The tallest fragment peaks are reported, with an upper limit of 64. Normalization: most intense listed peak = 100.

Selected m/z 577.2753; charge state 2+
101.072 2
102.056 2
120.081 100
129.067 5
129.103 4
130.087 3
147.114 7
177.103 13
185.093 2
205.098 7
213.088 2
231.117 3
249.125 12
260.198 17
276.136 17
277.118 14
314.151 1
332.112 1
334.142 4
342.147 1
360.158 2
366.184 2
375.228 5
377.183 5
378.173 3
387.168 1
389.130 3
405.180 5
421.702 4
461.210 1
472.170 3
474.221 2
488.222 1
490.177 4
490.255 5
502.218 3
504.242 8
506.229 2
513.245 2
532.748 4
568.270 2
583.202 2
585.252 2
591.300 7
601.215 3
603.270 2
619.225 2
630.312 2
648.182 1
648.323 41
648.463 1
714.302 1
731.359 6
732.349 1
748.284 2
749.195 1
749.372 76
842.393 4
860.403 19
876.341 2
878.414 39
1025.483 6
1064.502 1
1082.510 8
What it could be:
  AGFETGTDDLK, 99%
Explained intensity: 90%
Backbone bonds with an ion: 10 of 10
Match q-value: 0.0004
From protein: Dissimilatory adenylylsulfate reductase beta subunit (SAMN02745219_03057, A0A1M6L4Y0)
Measured neutral mass: 1152.536 Da
Peptide ends: one end was not made by the enzyme
Residues whose order the peaks leave open: none
Annotation:
101.072 2 a2
102.056 2 immonium E
120.081 100 immonium F
129.067 5 b2
129.103 4 y1-H2O
130.087 3 y1-NH3
147.114 7 y1
177.103 13 int. GF-CO
185.093 2 n/a
205.098 7 int. GF
213.088 2 n/a
231.117 3 n/a
249.125 12 int. FE-CO
260.198 17 y2
276.136 17 b3
277.118 14 int. FE
314.151 1 n/a
332.112 1 int. TDD
334.142 4 int. GFE
342.147 1 n/a
360.158 2 n/a
366.184 2 y7-H2O 2+
375.228 5 y3
377.183 5 a4
378.173 3 n/a
387.168 1 b4-H2O
389.130 3 int. GTDD
405.180 5 b4
421.702 4 n/a
461.210 1 n/a
472.170 3 n/a
474.221 2 n/a
488.222 1 b5-H2O
490.177 4 n/a
490.255 5 y4
502.218 3 n/a
504.242 8 y9-H2O 2+
506.229 2 b5
513.245 2 y9 2+
532.748 4 y10-H2O 2+
568.270 2 precursor-H2O 2+
583.202 2 n/a
585.252 2 n/a
591.300 7 y5
601.215 3 n/a
603.270 2 n/a
619.225 2 n/a
630.312 2 y6-H2O
648.182 1 n/a
648.323 41 y6
648.463 1 n/a
714.302 1 n/a
731.359 6 y7-H2O
732.349 1 y7-NH3
748.284 2 n/a
749.195 1 n/a
749.372 76 y7
842.393 4 n/a
860.403 19 y8-H2O
876.341 2 b9-H2O
878.414 39 y8
1025.483 6 y9
1064.502 1 y10-H2O
1082.510 8 y10

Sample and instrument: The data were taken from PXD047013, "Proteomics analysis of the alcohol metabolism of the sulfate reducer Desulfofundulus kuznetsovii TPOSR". The sample under study is from Desulfofundulus sp. TPOSR. The peptides come from proteins digested with trypsin. Spectra were acquired by HCD fragmentation; the instrument was Orbitrap Exploris 480.